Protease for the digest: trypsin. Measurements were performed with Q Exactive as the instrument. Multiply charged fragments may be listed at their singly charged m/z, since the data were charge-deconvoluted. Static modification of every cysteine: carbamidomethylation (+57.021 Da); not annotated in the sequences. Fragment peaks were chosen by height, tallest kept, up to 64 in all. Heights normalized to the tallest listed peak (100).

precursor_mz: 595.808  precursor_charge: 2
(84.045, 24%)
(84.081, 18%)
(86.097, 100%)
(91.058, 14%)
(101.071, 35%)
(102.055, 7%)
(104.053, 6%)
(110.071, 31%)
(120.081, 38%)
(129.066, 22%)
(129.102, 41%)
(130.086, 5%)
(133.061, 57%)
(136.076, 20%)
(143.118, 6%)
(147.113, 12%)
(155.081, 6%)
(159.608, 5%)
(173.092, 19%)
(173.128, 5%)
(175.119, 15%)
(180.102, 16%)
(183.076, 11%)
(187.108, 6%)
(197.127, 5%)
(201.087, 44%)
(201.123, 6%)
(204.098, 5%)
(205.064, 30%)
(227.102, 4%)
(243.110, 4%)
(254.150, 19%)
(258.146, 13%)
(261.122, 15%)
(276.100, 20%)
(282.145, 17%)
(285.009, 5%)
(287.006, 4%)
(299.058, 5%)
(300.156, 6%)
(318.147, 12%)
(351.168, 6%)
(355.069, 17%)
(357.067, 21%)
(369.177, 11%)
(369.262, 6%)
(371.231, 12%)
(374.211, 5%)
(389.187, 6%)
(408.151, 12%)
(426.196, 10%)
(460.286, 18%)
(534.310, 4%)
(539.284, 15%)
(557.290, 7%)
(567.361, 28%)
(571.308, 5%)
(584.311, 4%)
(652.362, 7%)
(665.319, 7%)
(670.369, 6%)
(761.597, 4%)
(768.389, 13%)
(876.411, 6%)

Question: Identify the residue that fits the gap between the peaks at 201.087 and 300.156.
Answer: The gap amounts to 99.069; the matching residue is valine (V) at residue mass 99.068.

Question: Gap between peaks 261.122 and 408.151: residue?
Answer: With a residue mass of 147.035, methionine (M) with oxidation matches the gap of 147.029.

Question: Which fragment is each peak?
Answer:
y(2): 133.061
y(3): 204.098
y(4): 261.122
y(5): 408.151
b(2): 201.087
b(3): 300.156
b(6): 557.290
b(7): 670.369
y(4)-H2O: 243.110
b(2)-H2O: 183.076
b(3)-H2O: 282.145
b(4)-H2O: 369.177
b(5)-H2O: 426.196
b(6)-H2O: 539.284
b(7)-H2O: 652.362
a(1): 102.055
a(2): 173.092
int(AVS): 258.146
int(M[Oxidation]GA): 276.100
int(IM[Oxidation]G): 318.147
int(SGLL): 371.231
int(LIM[Oxidation]): 374.211
int(IM[Oxidation]GA): 389.187
imm(E-H2O): 84.045
imm(L/I): 86.097
imm(M): 104.053

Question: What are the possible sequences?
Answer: EAVSGLLIM[Oxidation]GAGG 99%